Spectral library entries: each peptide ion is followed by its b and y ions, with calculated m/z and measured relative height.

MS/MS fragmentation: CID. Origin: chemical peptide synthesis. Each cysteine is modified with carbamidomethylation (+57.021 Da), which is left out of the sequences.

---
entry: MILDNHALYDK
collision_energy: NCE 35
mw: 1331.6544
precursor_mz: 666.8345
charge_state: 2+
peakList:
  609.324: 999  # y5
  544.772: 959  # y9++
  601.314: 959  # y10++
  1088.537: 450  # y9
  975.453: 330  # y8
  1186.556: 310  # b10
  536.268: 250  # b9++
  860.426: 250  # y7
  430.717: 220  # y7++
  425.203: 200  # y3
  908.466: 200  # b8
  538.287: 190  # y4
  245.132: 180  # b2
  1071.529: 150  # b9
  795.382: 140  # b7
  488.230: 100  # y8++
  473.243: 90  # b4
  593.782: 90  # b10++
  746.383: 80  # y6
  262.140: 70  # y2
  398.195: 70  # b7++
  724.345: 70  # b6
  358.216: 60  # b3
  1201.621: 60  # y10
  454.737: 50  # b8++
  587.286: 40  # b5

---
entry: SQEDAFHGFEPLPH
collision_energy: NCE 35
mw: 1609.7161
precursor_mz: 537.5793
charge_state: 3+
peakList:
  698.320: 999  # y12++
  633.799: 172  # y11++
  216.098: 150  # b2
  463.266: 97  # y4
  253.130: 86  # y2
  574.736: 64  # b10++
  576.285: 64  # y10++
  796.399: 54  # y7
  679.804: 43  # b12++
  345.140: 32  # b3
  467.233: 32  # y8++
  933.458: 32  # y8
  408.170: 21  # b7++
  510.215: 21  # b9++
  623.262: 21  # b11++
  728.331: 21  # b13++
  232.137: 11  # y4++
  460.167: 11  # b4
  592.309: 11  # y5

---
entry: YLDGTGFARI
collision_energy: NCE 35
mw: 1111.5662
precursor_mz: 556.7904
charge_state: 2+
peakList:
  836.426: 999  # y8
  277.155: 310  # b2
  491.243: 310  # b9++
  563.330: 310  # y5
  721.399: 230  # y7
  392.182: 140  # b3
  506.309: 90  # y4
  664.378: 90  # y6
  359.240: 80  # y3
  475.259: 50  # y9++
  288.203: 40  # y2
  418.717: 40  # y8++
  449.203: 30  # b4
  949.510: 30  # y9
  607.272: 20  # b6
  754.341: 20  # b7
  981.479: 20  # b9

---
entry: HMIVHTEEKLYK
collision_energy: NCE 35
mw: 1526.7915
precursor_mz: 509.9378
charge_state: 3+
peakList:
  691.350: 999  # b11++
  695.874: 769  # y11++
  630.353: 569  # y10++
  310.176: 460  # y2
  481.259: 450  # b4
  269.107: 440  # b2
  455.748: 410  # y7++
  609.819: 380  # b10++
  618.318: 280  # b5
  360.187: 270  # b6++
  910.488: 250  # y7
  489.229: 210  # b8++
  424.708: 180  # b7++
  809.440: 170  # y6
  680.398: 160  # y5
  382.191: 120  # b3
  553.277: 110  # b9++
  573.811: 100  # y9++
  423.260: 90  # y3
  524.277: 90  # y8++
  551.355: 80  # y4
  241.133: 60  # b4++
  405.224: 30  # y6++
  977.451: 30  # b8
  147.113: 20  # y1
  719.366: 20  # b6
  848.408: 20  # b7
  1047.547: 20  # y8

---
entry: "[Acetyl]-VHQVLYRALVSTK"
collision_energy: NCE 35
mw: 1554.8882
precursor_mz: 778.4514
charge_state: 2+
peakList:
  1221.710: 999  # b10
  707.912: 889  # y12++
  505.283: 789  # b8++
  561.825: 589  # b9++
  1122.642: 589  # b9
  506.272: 569  # b4
  1050.631: 559  # y9
  937.547: 450  # y8
  335.193: 430  # y3
  611.359: 400  # b10++
  407.204: 390  # b3
  1149.699: 340  # y10
  938.521: 320  # b7
  1277.758: 290  # y11
  434.261: 260  # y4
  619.356: 260  # b5
  547.345: 210  # y5
  654.875: 180  # b11++
  1009.558: 170  # b8
  469.764: 160  # b7++
  618.382: 160  # y6
  705.399: 160  # b12++
  1308.742: 140  # b11
  639.382: 130  # y11++
  279.145: 120  # b2
  1409.790: 100  # b12
  248.160: 80  # y2
  575.353: 80  # y10++
  525.819: 30  # y9++
  782.420: 30  # b6
  391.713: 10  # b6++

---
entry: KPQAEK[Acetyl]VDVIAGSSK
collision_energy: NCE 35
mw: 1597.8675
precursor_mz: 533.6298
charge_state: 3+
peakList:
  519.285: 999  # b9++
  562.320: 959  # y6
  449.235: 789  # y5
  611.346: 769  # b11++
  378.198: 599  # y4
  575.827: 599  # b10++
  776.415: 569  # y8
  469.751: 529  # b8++
  412.237: 490  # b7++
  661.388: 260  # y7
  362.703: 190  # b6++
  823.467: 170  # b7
  724.399: 140  # b6
  388.711: 130  # y8++
  938.494: 100  # b8
  683.372: 70  # b13++
  875.483: 70  # y9
  1037.563: 70  # b9
  438.245: 60  # y9++
  554.293: 60  # b5
  639.856: 60  # b12++
  281.663: 50  # y6++
  321.177: 50  # y3
  331.198: 50  # y7++
  354.214: 50  # b3
  523.298: 40  # y10++
  687.367: 40  # y13++
  226.155: 30  # b2
  425.251: 30  # b4
  726.888: 30  # b14++
  234.145: 20  # y2
  623.338: 20  # y12++
  735.894: 20  # y14++
  587.819: 10  # y11++